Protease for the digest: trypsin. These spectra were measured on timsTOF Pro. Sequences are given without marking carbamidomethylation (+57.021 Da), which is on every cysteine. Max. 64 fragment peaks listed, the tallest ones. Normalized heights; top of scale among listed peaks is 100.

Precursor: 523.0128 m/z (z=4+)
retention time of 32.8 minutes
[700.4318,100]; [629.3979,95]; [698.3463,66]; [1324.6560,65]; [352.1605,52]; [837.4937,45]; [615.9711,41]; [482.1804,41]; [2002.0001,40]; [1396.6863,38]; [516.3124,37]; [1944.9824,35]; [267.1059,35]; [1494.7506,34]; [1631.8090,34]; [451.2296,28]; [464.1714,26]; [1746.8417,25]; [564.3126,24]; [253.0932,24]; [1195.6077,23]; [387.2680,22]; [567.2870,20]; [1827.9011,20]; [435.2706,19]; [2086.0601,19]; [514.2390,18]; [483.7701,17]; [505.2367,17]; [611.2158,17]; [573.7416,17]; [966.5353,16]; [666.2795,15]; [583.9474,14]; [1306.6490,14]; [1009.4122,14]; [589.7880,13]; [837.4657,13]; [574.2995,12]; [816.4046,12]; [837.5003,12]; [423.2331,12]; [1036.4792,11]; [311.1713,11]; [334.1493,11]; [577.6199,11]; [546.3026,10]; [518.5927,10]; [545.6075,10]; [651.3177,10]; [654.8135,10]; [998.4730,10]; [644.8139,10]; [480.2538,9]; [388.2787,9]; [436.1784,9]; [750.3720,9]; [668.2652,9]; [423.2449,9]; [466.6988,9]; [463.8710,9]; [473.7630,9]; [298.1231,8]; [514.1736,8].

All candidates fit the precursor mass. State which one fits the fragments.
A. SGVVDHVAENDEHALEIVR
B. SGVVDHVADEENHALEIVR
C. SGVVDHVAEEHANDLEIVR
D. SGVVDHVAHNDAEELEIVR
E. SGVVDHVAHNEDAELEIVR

Choice A (SGVVDHVAENDEHALEIVR).

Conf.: 0.99
Assignments: 253.0932 (internal-DH); 267.1059 (internal-EH); 352.1605 (internal-VDH); 387.2680 (y3+); 451.2296 (internal-VVDH); 463.8710 (b13+++); 483.7701 (y8++); 516.3124 (y4+); 589.7880 (y10-NH3++); 615.9711 (y16+++); 629.3979 (y5+); 698.3463 (y12++); 700.4318 (y6+); 816.4046 (y14++); 837.4937 (y7+); 966.5353 (y8+); 1195.6077 (y10+); 1306.6490 (y11-H2O+); 1324.6560 (y11+); 1494.7506 (y13+); 1631.8090 (y14+); 1746.8417 (y15+); 1827.9011 (y16-H2O+); 1944.9824 (y17+); 2002.0001 (y18+)